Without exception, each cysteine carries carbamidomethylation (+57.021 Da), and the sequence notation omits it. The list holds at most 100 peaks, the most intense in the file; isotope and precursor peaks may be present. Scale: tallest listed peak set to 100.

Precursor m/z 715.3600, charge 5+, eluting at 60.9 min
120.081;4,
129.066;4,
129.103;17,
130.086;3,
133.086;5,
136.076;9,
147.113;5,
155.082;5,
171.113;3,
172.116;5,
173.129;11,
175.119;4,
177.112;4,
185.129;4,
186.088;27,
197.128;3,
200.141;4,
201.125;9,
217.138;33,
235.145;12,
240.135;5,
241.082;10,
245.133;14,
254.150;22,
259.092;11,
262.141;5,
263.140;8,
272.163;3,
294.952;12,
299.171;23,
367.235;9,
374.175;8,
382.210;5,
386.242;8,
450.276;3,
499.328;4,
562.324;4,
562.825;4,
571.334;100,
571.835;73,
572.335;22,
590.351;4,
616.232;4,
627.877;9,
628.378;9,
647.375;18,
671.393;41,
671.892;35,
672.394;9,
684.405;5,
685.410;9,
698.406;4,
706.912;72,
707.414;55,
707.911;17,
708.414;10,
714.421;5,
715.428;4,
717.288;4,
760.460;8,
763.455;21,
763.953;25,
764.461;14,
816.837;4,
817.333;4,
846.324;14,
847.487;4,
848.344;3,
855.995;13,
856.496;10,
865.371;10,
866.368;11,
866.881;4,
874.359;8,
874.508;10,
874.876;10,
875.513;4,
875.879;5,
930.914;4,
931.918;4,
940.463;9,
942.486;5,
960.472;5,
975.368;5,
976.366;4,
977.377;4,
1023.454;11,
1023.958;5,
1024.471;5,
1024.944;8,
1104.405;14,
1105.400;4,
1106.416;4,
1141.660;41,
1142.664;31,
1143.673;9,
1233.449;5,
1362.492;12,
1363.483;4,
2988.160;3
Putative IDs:
  MIEEDTEEEEEKASVLGQLASLPGLNLGSLKDK: 90%
Modified residues: none
Calculated mass: 3571.7815 Da
Mass error: -5.0 ppm
Share of listed intensity explained: 76%
Protein: Complexin-3 (CPLX3, Q8WVH0)
Position in protein: 108-140
Protein's organism: Homo sapiens
Measured neutral mass: 3571.764 Da
Stretches of unproven order: M1-I2, E4-E7, E10-L16, G17-Q18, P23-L25, S29-K31
Fragment annotation: 571.33 y11²⁺, 571.84 y11²⁺ iso1, 706.91 y14²⁺, 707.41 y14²⁺ iso1, 1141.66 y11, 671.39 y13²⁺, 671.89 y13²⁺ iso1, 217.14 a2, 1142.66 y11 iso1, 186.09 int(GQ), 763.95 y15²⁺ iso1, 299.17 int(LGQ), 254.15 int(LAS-H2O), 572.34 y11²⁺ iso2, 763.46 y15²⁺, 647.38 y6, 707.91 y14²⁺ iso2, 129.10 y1-H2O, 764.46 y15²⁺ iso2, 245.13 b2, 856.00 y17²⁺, 173.13 int(SL-CO), 259.09 int(EE), 866.37 b15-H2O²⁺, 874.51 y8, 241.08 int(EE-H2O), 708.41 y14²⁺ iso3, 856.50 y17²⁺ iso1, 672.39 y13²⁺ iso2, 628.38 y12²⁺ iso1, 1143.67 y11 iso2, 627.88 y12²⁺, 201.13 int(SL), 760.46 y7, 386.24 int(KASV), 374.18 b3, 262.14 y2, 382.21 int(PGLN), 155.08 int(PG), 147.11 y1, 875.51 y8 iso1, 847.49 y17-NH3²⁺, 816.84 b14-H2O²⁺, 817.33 b14-H2O²⁺ iso1, 185.13 int(LA), 562.83 y11-NH3²⁺, 1106.42 b9, 590.35 y5, 200.14 int(KA), 562.32 y11-H2O²⁺, 130.09 y1-NH3, 171.11 int(LG), 272.16 int(LAS), 848.34 b7

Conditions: The sample was sourced from Homo sapiens. Digestion of the proteins employed trypsin. Fragmentation | HCD.